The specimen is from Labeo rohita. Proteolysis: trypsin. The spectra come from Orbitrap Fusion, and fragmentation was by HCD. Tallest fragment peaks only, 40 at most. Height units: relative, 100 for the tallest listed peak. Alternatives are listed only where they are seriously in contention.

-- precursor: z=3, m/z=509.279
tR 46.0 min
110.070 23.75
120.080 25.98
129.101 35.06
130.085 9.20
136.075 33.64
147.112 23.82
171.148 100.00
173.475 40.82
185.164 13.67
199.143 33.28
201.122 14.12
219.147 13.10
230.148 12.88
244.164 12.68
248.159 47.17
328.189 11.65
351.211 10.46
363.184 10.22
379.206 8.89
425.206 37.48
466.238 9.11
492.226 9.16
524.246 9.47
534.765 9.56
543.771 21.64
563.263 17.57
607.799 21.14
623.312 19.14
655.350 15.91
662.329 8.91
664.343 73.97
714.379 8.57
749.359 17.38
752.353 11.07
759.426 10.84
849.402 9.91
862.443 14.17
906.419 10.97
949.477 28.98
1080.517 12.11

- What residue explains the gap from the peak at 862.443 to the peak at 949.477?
  Subtraction gives 87.034, which matches the residue mass of serine (S) (87.032).

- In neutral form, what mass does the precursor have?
  Subtract 1.00728 from the m/z and multiply the result by 3: 1524.815 Da.

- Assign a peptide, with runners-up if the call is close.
  VVLGAHSLSVAEDTK
Confidence in the match: confident, 99%

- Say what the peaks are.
  y1 147.112 | y2 248.159 | y3 363.184 | y4 492.226 | y5 563.263 | y6 662.329 | y7 749.359 | y8 862.443 | y9 949.477 | y10²⁺ 543.771 | y12²⁺ 607.799 | y13²⁺ 664.343 | b2 199.143 | y1-H2O 129.101 | y1-NH3 130.085 | y2-H2O 230.148 | y9-H2O²⁺ 466.238 | y10-H2O²⁺ 534.765 | a2 171.148 | SL internal 201.122 | LGAH internal 379.206 | imm. H 110.070
Looks chimeric with: LGPEVDAYR (2+), giving y4 524.246 | y5 623.312 | y6 752.353 | y7 849.402 | y8 906.419